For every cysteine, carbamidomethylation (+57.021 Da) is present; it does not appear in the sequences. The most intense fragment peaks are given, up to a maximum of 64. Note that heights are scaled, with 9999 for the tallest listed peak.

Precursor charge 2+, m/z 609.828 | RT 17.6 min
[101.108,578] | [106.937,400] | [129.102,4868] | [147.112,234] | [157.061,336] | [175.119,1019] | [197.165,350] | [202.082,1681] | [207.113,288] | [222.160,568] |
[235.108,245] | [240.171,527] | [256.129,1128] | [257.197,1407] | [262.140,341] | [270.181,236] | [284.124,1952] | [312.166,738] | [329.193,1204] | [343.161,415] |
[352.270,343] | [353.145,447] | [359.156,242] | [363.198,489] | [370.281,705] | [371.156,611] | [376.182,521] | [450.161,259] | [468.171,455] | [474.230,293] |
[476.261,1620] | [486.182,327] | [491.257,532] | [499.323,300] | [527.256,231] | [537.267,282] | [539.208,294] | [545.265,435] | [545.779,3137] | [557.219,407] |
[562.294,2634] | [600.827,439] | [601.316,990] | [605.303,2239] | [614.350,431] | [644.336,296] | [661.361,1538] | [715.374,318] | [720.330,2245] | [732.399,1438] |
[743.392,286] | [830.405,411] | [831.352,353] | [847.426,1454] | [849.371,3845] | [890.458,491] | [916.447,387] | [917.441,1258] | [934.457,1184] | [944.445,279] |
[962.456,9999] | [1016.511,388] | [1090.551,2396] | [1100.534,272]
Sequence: KKLEDEFPGR - 99%
Chemical formula: C54H87N15O17; Calculated monoisotopic mass: 1217.6404 Da; Share of listed intensity explained: 55%; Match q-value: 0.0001; Protein match: Selenoprotein W (SELENOW, P63302)
Fragment annotation:
ion	m/z
y(8)	962.456
y(7)	849.371
y(9)²⁺	545.779
y(9)	1090.551
y(6)	720.330
y(5)	605.303
y(4)	476.261
b(2)	257.197
y(3)	329.193
y(1)	175.119
precursor-NH3²⁺	601.316
y(3)-NH3	312.166
b(3)	370.281
a(1)	101.108
b(2)-NH3	240.171
b(7)	890.458
b(6)-H2O²⁺	363.198
precursor-H2O²⁺	600.827
b(5)	614.350
b(3)-H2O	352.270
b(4)	499.323
b(6)	743.392
y(9)-NH3²⁺	537.267
y(8)-H2O	944.445

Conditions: Sample organism: Homo sapiens. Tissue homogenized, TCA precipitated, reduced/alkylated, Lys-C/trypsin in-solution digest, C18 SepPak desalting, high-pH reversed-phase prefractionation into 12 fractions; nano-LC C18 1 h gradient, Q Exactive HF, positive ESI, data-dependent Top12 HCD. Conditions of this sample: material: right atrium biopsy; clinical group: mitral valve regurgitation; fraction: 7. Digestion was done with trypsin. Fragmentation technique: HCD.